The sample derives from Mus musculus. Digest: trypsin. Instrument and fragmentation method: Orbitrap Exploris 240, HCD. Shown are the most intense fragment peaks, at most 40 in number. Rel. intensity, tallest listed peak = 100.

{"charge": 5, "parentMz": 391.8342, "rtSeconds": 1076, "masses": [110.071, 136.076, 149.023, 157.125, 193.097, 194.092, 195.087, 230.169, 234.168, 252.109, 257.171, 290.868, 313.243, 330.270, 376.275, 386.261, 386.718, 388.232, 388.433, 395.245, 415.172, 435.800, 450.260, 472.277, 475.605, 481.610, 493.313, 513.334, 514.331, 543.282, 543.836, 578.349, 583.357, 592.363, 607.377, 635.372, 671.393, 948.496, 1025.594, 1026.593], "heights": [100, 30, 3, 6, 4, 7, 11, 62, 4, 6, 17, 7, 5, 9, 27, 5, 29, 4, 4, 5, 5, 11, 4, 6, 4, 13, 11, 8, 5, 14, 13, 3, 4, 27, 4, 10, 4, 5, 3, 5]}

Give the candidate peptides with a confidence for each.
HGGYK[+229.1629]PTDK[+229.1629]HK[+229.1629]
Conf.: 0.99
Runners-up: nothing close

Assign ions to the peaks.
y(1) = 376.28, y(2) = 513.33, y(2)²⁺ = 257.17, y(3)²⁺ = 435.80, y(3)³⁺ = 290.87, y(4)²⁺ = 493.31, y(5)²⁺ = 543.84, y(6)²⁺ = 592.36, y(6)³⁺ = 395.25, y(7)³⁺ = 514.33, b(2) = 195.09, b(3) = 252.11, b(4) = 415.17, b(5)²⁺ = 386.72, b(8)²⁺ = 543.28, b(9)³⁺ = 481.61, y(6)-H2O²⁺ = 583.36, parent-H2O⁵⁺ = 388.23, parent-NH3⁵⁺ = 388.43, internal-GYK[+229.1629] = 578.35, internal-GGYK[+229.1629] = 635.37, internal-K[+229.1629]PTD = 671.39, immonium H = 110.07, immonium Y = 136.08, cleaved tag = 230.17

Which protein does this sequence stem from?
Creatine kinase M-type (Ckm, P07310), residues 97 to 107.

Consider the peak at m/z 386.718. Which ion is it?
The signal at m/z 386.718 is annotated b(5)²⁺: the first 5 residues (HGGYK), charge 2+.

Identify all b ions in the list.
b2, b3, b4, b5, b8 and b9.

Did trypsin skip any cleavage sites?
1, C-terminal to K9.